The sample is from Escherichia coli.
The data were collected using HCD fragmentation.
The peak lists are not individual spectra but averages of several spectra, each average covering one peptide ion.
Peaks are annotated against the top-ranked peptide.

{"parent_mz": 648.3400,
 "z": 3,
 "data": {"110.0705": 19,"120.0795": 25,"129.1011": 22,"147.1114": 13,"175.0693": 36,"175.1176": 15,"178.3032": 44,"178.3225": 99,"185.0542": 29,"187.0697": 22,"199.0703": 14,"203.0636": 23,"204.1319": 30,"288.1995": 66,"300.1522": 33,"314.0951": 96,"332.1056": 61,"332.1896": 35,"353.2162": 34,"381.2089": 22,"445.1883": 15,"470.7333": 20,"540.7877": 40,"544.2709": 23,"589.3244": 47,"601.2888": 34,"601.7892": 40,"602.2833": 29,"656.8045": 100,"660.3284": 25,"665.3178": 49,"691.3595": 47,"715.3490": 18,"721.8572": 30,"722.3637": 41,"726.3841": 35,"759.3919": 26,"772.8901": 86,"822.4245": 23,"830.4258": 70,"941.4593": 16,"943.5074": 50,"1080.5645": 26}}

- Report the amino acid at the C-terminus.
  Arginine (R).

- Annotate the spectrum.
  {"175.12": "y1+", "288.20": "y2+", "660.33": "y5+", "759.39": "y6+", "830.43": "y7+", "943.51": "y8+", "1080.56": "y9+", "540.79": "y9++", "691.36": "y12++", "772.89": "y13++", "822.42": "y14++", "187.07": "b2+", "300.15": "b3+", "381.21": "b4-H2O+", "544.27": "b5-H2O+", "601.29": "b6-H2O+", "110.07": "imm. H"}

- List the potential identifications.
  1) EGLVYGMLHLAVEQDIR 99%

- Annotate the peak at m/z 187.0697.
  Identity of m/z 187.0697: b2+ - the first 2 residues (EG), charge 1+.